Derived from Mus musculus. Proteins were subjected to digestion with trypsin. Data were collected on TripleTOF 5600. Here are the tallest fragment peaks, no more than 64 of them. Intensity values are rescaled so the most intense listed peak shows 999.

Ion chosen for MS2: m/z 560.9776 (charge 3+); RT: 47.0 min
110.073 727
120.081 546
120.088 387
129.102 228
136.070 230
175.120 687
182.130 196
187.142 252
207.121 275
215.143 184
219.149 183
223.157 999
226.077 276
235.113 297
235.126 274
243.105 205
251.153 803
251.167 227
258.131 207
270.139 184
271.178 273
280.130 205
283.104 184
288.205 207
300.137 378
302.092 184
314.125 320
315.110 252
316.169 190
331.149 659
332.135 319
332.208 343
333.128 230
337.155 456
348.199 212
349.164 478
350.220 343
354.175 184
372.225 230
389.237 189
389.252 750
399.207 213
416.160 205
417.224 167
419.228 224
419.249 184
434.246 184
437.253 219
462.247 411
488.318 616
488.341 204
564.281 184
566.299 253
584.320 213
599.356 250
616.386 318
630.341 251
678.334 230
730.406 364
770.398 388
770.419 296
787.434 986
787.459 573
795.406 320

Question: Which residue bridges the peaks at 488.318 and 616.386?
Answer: Between the peaks lies a gap of 128.068, matching glutamine (Q), for which the residue mass is 128.059.

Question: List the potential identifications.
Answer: NPHIVSFVGNQVTIR
ID confidence: 0.99

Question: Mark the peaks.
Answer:
int. HI-28	223.157
y7	787.434
int. HI	251.153
y3	389.252
immonium H	110.073
y1	175.120
b3-18	331.149
y4	488.318
immonium F	120.081
b3	349.164
b4	462.247
int. HIV	350.220
b7	795.406
b3-17	332.135
y5	616.386
y7-17	770.419
y2-17	271.178
b6-18	630.341
y5-17	599.356
y3-17	372.225
int. HIVS	437.253
y2	288.205
b6-17(2+)	316.169

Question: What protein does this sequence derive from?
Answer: Intraflagellar transport protein 80 homolog (Ift80, Q8K057), residues 560 to 574.

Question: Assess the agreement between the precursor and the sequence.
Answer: +0.1 ppm, based on a calculated m/z of 560.9775.

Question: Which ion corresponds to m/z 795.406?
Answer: m/z 795.406 = b7; the first 7 residues (NPHIVSF), charge 1+.